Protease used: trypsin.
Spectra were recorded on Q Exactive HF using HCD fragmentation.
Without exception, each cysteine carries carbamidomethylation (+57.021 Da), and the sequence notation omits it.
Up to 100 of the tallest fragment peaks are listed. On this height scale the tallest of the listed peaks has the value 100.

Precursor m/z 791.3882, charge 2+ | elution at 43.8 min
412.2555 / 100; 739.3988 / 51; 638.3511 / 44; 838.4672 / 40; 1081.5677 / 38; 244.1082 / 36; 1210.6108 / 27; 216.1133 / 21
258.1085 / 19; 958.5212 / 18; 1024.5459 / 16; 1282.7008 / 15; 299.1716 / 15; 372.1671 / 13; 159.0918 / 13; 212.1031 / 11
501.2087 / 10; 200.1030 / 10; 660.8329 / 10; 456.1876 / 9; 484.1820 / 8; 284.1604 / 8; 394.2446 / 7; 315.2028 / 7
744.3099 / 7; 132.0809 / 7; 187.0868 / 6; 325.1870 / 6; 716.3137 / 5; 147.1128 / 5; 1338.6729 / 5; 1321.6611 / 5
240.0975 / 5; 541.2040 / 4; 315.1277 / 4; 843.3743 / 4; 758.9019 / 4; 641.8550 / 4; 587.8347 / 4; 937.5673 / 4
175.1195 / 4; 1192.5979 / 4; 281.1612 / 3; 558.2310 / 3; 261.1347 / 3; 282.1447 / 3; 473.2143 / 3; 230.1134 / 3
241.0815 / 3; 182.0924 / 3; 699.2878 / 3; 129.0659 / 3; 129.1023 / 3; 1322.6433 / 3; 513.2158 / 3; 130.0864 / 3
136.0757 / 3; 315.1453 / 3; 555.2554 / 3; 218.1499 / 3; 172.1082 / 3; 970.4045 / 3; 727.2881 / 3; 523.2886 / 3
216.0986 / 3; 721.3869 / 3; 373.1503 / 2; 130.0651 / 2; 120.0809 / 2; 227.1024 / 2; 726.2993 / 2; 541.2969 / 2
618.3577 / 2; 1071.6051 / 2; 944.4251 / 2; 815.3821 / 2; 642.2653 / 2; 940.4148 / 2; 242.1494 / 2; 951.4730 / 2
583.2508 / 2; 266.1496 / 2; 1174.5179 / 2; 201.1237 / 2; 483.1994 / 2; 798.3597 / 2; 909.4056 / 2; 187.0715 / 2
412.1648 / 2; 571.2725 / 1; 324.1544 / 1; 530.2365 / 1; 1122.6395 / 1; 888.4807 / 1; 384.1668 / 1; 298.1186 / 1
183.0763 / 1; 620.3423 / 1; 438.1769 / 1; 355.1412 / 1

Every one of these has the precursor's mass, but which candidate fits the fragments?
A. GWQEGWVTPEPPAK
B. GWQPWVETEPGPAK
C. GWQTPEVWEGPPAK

Choice A, GWQEGWVTPEPPAK. Matched b and y fragment ions: 19 for A, 7 for B and 9 for C.

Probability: 99%
Ions assigned: 129.10 y1-H2O | 130.09 y1-NH3 | 147.11 y1 | 159.09 W immonium | 187.07 internal EG | 201.12 y2-NH3 | 216.11 a2 | 218.15 y2 | 227.10 internal PE | 230.11 internal QE-CO | 240.10 internal QE-H2O | 244.11 b2 | 258.11 internal QE | 266.15 internal PPA | 315.13 internal QEG | 315.15 internal WQ | 315.20 y3 | 324.15 internal PEP | 355.14 b3-NH3 | 372.17 b3 | 373.15 internal EGW | 394.24 y4-H2O | 412.26 y4 | 473.21 a4 | 483.20 b4-H2O | 484.18 b4-NH3 | 501.21 b4 | 523.29 y5-H2O | 530.24 a5 | 541.20 b5-NH3 | 541.30 y5 | 558.23 b5 | 620.34 y6-H2O | 638.35 y6 | 660.83 y12-H2O++ | 716.31 a6 | 721.39 y7-H2O | 726.30 b6-H2O | 727.29 b6-NH3 | 739.40 y7 | 744.31 b6 | 815.38 a7 | 838.47 y8 | 843.37 b7 | 944.43 b8 | 1024.55 y9 | 1081.57 y10 | 1192.60 y11-H2O | 1210.61 y11 | 1338.67 y12